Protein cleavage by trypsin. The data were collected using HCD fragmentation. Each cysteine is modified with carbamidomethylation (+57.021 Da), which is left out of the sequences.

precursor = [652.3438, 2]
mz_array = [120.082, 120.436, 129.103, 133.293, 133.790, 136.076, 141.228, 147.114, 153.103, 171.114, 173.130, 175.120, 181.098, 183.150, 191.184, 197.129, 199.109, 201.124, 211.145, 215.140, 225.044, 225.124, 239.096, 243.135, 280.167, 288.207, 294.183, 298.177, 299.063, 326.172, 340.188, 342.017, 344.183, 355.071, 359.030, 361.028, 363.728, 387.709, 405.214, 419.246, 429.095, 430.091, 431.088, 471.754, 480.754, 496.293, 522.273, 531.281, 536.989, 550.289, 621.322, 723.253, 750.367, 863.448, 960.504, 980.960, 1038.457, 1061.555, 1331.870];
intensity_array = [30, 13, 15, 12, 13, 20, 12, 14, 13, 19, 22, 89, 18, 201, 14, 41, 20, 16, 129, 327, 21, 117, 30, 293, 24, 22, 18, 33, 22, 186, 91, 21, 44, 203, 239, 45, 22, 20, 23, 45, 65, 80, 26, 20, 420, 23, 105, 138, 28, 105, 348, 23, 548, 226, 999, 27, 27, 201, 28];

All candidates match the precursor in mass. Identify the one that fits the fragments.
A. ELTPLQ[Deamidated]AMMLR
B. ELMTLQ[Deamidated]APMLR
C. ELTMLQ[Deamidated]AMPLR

A: ELTPLQ[Deamidated]AMMLR. Match counts for b and y ions: 13 for A, 6 for B and 8 for C.

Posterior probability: 99%
Assigned peaks:
ion	m/z
y1	175.120
y2	288.207
y3	419.246
y4	550.289
y5	621.322
y6	750.367
y7	863.448
y8	960.504
y8^2	480.754
y9	1061.555
y9^2	531.281
b2	243.135
b3	344.183
y9-H2O^2	522.273
b2-H2O	225.124
b3-H2O	326.172
a2	215.140
int(TP-CO)	171.114
int(TP-H2O)	181.098
int(PL-CO)	183.150
int(TP)	199.109
int(PL)	211.145
int(PLQ[Deamidated])	340.188